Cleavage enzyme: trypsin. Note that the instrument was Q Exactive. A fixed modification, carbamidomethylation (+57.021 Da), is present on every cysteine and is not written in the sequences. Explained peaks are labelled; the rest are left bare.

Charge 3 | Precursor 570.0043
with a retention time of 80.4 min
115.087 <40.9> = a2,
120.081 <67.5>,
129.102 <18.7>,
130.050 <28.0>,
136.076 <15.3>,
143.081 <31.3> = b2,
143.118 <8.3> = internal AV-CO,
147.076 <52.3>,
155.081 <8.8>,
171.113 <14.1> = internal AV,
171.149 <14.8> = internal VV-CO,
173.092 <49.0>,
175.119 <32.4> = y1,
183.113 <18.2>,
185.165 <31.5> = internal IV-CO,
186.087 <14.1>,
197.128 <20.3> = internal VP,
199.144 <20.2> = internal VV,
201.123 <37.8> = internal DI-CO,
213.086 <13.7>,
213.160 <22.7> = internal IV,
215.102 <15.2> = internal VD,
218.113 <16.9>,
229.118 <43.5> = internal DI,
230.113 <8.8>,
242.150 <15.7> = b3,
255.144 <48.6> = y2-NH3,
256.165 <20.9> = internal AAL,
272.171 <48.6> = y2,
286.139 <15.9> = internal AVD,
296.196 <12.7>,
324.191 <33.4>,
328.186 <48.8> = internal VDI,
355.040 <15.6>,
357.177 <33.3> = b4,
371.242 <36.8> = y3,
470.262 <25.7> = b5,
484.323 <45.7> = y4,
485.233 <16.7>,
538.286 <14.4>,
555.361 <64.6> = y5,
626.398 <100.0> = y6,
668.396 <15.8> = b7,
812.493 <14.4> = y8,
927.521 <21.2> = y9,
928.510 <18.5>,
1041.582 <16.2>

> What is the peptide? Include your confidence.
AAVDIVVIDSVAALVPR (99%)

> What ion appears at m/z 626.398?
Ion: y6. m/z: 626.398. Corresponds to the last 6 residues (AALVPR), charge 1+.

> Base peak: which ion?
m/z 626.398 corresponds to y6, i.e. the last 6 residues (AALVPR), charge 1+.